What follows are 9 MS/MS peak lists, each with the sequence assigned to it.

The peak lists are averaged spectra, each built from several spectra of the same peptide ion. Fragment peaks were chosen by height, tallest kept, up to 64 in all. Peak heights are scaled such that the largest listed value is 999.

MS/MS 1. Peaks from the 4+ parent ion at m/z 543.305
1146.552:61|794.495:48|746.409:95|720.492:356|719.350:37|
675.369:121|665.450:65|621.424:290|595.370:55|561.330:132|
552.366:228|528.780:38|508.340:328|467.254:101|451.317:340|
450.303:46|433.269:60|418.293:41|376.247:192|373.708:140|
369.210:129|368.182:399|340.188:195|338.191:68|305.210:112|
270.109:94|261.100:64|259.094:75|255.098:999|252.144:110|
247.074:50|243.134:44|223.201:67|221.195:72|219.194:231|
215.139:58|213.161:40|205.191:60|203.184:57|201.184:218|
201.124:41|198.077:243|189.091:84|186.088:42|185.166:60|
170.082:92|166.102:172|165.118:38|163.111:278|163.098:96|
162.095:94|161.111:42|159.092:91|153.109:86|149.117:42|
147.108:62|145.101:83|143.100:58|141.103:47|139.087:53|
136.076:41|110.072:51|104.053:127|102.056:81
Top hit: (itraq8)-AGQNAMDATVLEITK(itraq8) [confident]
Peak annotations: 102.056 imm. E, 104.053 imm. M, 305.210 tag ion, 376.247 b1, 433.269 b2, 451.317 y1, 552.366 y2, 561.330 b3, 665.450 y3, 675.369 b4, 746.409 b5, 794.495 y4, 1146.552 b9-18

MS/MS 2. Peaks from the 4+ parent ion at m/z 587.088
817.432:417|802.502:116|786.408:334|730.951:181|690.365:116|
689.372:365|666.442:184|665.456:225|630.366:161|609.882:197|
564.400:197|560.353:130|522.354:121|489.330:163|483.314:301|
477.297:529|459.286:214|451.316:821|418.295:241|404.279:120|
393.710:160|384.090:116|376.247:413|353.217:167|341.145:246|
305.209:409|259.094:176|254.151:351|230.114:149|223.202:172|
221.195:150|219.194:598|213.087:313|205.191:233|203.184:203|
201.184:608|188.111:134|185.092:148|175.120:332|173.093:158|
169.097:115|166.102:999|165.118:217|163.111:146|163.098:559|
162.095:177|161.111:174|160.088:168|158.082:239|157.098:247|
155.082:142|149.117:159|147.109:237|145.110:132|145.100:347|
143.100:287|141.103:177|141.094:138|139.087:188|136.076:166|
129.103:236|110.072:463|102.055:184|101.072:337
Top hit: (itraq8)-ATPDQLGVTAVDAHTLK(itraq8) [confident]
Peak annotations: 101.072 imm. Q, 110.072 imm. H, 305.209 tag ion, 341.145 PDQ internal, 376.247 b1, 451.316 y1, 459.286 b2-18, 477.297 b2, 564.400 y2, 630.366 y9^2, 665.456 y3, 689.372 b4, 690.365 b4 13C, 802.502 y4, 817.432 b5

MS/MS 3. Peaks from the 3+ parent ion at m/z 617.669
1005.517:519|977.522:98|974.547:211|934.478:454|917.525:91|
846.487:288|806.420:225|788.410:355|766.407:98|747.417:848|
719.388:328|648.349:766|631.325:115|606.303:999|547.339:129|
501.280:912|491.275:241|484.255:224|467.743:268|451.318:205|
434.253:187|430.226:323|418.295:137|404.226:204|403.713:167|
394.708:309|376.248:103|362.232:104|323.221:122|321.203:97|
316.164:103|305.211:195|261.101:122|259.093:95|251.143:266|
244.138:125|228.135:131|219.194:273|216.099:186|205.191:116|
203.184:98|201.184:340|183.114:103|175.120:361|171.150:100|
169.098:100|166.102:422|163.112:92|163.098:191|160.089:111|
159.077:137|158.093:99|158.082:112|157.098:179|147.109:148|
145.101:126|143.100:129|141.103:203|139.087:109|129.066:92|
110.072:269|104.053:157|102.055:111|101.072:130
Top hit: (itraq8)-GEDISAGAVVFPAGTR [confident]
Peak annotations: 101.072 AG-28 internal, 102.055 imm. E, 129.066 AG internal, 141.103 PA-28 internal, 158.093 y1-17, 159.077 SA internal, 169.098 PA internal, 175.120 y1, 216.099 SAG internal, 228.135 GAV internal, 251.143 y5^2, 305.211 tag ion, 316.164 y3-17, 362.232 b1, 404.226 y4, 484.255 y5-17, 491.275 b2, 501.280 y5, 606.303 b3, 631.325 y6-17, 648.349 y6, 719.388 b4, 747.417 y7, 788.410 b5-18, 806.420 b5, 846.487 y8, 917.525 y9, 934.478 b7, 974.547 y10, 977.522 a8, 1005.517 b8

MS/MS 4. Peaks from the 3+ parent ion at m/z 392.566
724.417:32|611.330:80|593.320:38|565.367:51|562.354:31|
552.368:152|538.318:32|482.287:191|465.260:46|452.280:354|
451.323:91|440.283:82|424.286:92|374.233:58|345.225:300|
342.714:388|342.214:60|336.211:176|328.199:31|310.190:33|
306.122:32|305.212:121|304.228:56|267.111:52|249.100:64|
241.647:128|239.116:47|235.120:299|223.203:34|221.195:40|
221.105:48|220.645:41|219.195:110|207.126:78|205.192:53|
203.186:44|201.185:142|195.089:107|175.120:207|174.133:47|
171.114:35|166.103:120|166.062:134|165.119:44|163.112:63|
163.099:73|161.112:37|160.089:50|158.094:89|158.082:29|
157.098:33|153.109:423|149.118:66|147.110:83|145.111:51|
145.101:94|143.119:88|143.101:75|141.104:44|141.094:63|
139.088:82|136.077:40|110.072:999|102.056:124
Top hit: (itraq8)-FLEHGIR [confident]
Peak annotations: 102.056 imm. E, 110.072 imm. H, 158.094 y1-17, 175.120 y1, 241.647 y4^2, 305.212 tag ion, 328.199 y3-17, 345.225 y3, 424.286 a1, 452.280 b1, 465.260 y4-17, 482.287 y4, 565.367 b2, 593.320 y5-18, 611.330 y5, 724.417 y6

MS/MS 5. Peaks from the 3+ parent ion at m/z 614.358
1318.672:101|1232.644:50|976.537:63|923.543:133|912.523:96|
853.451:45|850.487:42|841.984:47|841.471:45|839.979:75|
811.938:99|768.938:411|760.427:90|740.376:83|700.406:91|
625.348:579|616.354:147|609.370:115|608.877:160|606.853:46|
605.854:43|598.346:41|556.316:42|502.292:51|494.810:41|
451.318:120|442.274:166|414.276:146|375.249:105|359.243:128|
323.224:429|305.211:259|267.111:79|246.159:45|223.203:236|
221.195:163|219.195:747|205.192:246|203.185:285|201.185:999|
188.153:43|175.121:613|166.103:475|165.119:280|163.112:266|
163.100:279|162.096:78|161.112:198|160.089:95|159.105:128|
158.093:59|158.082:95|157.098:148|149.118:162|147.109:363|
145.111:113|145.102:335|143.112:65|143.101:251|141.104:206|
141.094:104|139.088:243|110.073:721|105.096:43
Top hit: (itraq8)-HNK(itraq8)LDHEIAR [confident]
Peak annotations: 110.073 imm. H, 158.093 y1-17, 175.121 y1, 246.159 y2, 305.211 tag ion, 359.243 y3, 414.276 a1, 442.274 b1, 494.810 b3^2, 556.316 b2, 608.877 b5^2, 609.370 b5^2 13C, 625.348 y5, 700.406 y9^2, 740.376 y6, 853.451 y7

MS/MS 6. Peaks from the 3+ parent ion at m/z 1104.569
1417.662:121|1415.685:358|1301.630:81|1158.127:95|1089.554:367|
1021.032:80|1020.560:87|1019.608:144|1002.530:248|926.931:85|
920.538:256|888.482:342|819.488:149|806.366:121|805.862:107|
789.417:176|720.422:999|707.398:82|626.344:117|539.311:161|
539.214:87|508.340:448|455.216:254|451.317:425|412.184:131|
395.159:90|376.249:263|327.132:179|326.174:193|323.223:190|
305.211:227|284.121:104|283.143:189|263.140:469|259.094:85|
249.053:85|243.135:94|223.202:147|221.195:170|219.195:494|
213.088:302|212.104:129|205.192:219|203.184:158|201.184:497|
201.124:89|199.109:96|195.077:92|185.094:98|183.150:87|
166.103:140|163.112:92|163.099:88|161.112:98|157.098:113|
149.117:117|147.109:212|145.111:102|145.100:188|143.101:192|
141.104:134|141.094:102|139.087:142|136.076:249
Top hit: (itraq8)-AYSYVNSPDNPDLEFYLVTVPDGK(itraq8) [confident]
Peak annotations: 136.076 imm. Y, 305.211 tag ion, 326.174 PDL internal, 327.132 PDN internal, 376.249 b1, 451.317 y1, 455.216 PDLE internal, 508.340 y2, 539.214 PDNPD internal, 539.311 b2, 626.344 b3, 720.422 y4, 789.417 b4, 819.488 y5, 888.482 b5, 920.538 y6, 1002.530 b6, 1019.608 y7, 1089.554 b7, 1301.630 b9, 1415.685 b10

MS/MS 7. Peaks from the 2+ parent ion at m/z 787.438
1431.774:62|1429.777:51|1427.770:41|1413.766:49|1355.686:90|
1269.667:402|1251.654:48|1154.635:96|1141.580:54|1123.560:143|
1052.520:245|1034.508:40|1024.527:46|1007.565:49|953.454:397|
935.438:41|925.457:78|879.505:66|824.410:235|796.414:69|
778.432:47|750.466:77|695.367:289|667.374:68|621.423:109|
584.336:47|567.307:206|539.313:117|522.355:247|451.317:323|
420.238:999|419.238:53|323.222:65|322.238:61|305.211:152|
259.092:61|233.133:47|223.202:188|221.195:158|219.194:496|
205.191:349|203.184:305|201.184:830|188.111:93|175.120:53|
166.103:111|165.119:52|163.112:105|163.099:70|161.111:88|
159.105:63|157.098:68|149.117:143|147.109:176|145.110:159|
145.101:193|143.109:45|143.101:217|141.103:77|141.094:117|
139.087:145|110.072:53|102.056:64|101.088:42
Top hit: (itraq8)-DFQEEVAK(itraq8) [confident]
Peak annotations: 102.056 imm. E, 305.211 tag ion, 420.238 b1, 451.317 y1, 522.355 y2, 539.313 a2, 567.307 b2, 621.423 y3, 667.374 a3, 695.367 b3, 750.466 y4, 778.432 precursor-18^2, 796.414 a4, 824.410 b4, 879.505 y5, 925.457 a5, 935.438 b5-18, 953.454 b5, 1007.565 y6, 1024.527 a6, 1034.508 b6-18, 1052.520 b6, 1123.560 b7, 1154.635 y7

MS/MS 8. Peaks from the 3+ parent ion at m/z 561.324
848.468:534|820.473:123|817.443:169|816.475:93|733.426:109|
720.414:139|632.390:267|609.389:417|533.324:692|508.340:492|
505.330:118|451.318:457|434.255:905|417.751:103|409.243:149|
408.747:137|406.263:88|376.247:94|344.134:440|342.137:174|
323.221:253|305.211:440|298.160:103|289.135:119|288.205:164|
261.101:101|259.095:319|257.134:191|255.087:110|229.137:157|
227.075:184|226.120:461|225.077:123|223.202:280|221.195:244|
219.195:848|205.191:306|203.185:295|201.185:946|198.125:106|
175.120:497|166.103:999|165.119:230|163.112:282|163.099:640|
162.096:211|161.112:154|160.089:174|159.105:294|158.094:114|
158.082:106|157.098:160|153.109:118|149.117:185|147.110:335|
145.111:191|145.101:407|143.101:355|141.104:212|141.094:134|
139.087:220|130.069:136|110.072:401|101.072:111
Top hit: (itraq8)-EVVTDPQTGK(itraq8) [confident]
Peak annotations: 101.072 imm. Q, 305.211 tag ion, 406.263 a1, 408.747 y5-18^2, 409.243 y5-17^2, 417.751 y5^2, 434.255 b1, 451.318 y1, 505.330 a2, 508.340 y2, 533.324 b2, 609.389 y3, 632.390 b3, 720.414 y4-17, 820.473 a5, 848.468 b5

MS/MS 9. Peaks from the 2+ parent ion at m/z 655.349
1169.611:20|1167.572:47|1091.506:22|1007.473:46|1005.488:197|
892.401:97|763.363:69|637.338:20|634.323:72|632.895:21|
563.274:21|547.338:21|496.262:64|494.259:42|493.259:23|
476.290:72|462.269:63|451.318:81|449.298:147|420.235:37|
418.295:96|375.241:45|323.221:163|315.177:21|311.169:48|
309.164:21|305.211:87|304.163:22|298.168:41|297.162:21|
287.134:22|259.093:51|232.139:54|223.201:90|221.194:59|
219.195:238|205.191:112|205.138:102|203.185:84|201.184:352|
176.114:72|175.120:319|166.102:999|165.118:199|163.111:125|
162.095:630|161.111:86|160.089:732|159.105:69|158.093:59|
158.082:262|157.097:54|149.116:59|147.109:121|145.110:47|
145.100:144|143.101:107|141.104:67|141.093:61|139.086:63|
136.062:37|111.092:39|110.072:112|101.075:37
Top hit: (itraq8)-IEEAASTER [probable]
Peak annotations: 158.093 y1-17, 175.120 y1, 287.134 y2-17, 304.163 y2, 305.211 tag ion, 418.295 b1, 547.338 b2, 563.274 y5, 634.323 y6, 763.363 y7, 892.401 y8

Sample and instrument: Sample organism: Escherichia coli. Which fragmentation method? HCD.